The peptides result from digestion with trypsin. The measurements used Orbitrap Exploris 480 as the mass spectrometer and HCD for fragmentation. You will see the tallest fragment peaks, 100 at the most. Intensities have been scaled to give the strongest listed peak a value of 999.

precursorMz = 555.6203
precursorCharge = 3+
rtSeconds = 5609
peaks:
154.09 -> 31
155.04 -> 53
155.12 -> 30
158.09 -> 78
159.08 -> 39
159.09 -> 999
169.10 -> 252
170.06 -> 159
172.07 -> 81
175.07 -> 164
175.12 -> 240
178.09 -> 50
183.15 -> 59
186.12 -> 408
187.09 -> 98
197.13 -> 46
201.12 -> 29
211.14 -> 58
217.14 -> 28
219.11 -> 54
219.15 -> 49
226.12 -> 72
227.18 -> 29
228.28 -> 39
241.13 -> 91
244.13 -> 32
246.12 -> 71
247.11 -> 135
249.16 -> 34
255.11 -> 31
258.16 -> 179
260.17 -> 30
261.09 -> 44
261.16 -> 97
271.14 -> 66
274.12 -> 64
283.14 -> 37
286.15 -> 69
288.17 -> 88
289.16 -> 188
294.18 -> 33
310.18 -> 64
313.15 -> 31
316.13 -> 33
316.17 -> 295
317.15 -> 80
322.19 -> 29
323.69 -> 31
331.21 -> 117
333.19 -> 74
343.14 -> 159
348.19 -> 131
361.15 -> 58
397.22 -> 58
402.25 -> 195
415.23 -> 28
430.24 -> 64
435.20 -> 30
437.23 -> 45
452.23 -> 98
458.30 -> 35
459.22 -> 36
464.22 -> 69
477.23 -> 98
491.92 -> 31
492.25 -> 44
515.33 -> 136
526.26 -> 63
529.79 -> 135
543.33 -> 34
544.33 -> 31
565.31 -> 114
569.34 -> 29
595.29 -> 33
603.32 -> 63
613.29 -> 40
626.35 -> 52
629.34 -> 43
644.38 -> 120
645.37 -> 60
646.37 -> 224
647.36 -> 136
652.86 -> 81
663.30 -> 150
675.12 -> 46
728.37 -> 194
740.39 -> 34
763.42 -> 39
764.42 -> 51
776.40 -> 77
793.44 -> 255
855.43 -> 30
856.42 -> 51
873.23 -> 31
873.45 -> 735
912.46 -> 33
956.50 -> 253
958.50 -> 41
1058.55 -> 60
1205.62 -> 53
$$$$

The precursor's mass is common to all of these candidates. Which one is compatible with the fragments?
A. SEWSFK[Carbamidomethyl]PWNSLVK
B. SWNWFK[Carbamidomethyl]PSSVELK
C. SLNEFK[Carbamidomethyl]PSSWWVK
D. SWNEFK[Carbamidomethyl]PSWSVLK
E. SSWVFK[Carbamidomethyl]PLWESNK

Candidate E. b and y ions matched in the spectrum: 0 for A, 2 for B, 4 for C, 1 for D and 14 for E.

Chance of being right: 0.90
Fragment ions:
- immonium W, 159.09
- b2, 175.07
- y2-NH3, 244.13
- y2, 261.16
- b3-H2O, 343.14
- y3, 348.19
- b3, 361.15
- y7^2+, 437.23
- y4-H2O, 459.22
- y4, 477.23
- int. PLWE, 526.26
- y8^2+, 529.79
- int. FK[Carbamidomethyl]PL, 543.33
- y9^2+, 603.32
- y10^2+, 652.86
- y5, 663.30
- y6, 776.40
- y7-H2O, 855.43
- y7-NH3, 856.42
- y7, 873.45
- y8, 1058.55
- y9, 1205.62